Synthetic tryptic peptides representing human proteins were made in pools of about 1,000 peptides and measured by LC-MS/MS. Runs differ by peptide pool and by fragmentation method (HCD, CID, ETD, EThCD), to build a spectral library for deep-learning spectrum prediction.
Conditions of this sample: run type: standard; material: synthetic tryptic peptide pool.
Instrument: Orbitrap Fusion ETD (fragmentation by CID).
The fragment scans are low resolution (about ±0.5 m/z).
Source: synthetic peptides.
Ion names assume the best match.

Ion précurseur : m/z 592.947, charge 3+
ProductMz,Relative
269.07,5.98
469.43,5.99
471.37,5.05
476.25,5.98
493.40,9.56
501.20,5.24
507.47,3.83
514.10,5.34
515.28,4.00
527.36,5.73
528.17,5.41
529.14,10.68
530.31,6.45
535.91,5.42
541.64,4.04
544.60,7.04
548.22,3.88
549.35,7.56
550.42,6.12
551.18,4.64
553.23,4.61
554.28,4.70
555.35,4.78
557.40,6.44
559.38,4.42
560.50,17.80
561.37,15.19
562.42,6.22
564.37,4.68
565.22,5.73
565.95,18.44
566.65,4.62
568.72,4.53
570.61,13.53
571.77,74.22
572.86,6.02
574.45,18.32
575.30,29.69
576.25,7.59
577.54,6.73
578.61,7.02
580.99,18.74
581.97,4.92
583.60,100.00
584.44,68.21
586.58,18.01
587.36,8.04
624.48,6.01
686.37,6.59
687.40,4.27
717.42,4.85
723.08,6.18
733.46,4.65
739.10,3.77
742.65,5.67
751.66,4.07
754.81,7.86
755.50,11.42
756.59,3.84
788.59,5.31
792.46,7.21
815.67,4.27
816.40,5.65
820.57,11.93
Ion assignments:
269.07 b2
493.40 b8++
792.46 y6
820.57 y13++
Best match: HMFVKQVDM(+15.99)DHVM(+15.99)K (confidence 90%)
Calculated mass: 1775.8157 Da | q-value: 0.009 | Measured neutral mass: 1775.819 Da